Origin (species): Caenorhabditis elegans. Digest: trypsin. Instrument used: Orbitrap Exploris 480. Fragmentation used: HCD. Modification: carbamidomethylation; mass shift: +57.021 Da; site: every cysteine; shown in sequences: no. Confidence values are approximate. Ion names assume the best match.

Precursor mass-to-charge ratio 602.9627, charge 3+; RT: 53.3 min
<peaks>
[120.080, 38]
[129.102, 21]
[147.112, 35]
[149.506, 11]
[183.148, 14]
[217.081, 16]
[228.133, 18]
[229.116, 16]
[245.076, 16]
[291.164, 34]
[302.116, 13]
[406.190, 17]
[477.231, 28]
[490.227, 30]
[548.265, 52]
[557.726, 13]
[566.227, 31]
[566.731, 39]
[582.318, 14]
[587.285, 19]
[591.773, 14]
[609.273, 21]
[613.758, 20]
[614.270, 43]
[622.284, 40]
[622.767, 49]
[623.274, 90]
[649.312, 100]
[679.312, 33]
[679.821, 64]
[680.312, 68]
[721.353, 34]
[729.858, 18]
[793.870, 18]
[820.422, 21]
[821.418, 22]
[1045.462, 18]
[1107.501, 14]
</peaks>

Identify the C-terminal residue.
It is lysine (K).

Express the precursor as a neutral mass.
Subtract 1.00728 from the m/z and multiply the result by 3: 1805.866 Da.

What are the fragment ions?
y7	649.31
y6	548.27
F immonium	120.08
y1	147.11
y3	291.16
b4	490.23
y5	477.23
y1-18	129.10
b5	587.29
y4	406.19
b2	229.12
y11	1107.50

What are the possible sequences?
LDFNPLTDELTAADGSK
Confidence in the match: high

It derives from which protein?
Probable aconitate hydratase, mitochondrial (aco-2, P34455), residues 502 to 518.

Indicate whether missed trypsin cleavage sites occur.
No, none.

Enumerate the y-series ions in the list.
y1, y3, y4, y5, y6, y7 and y11.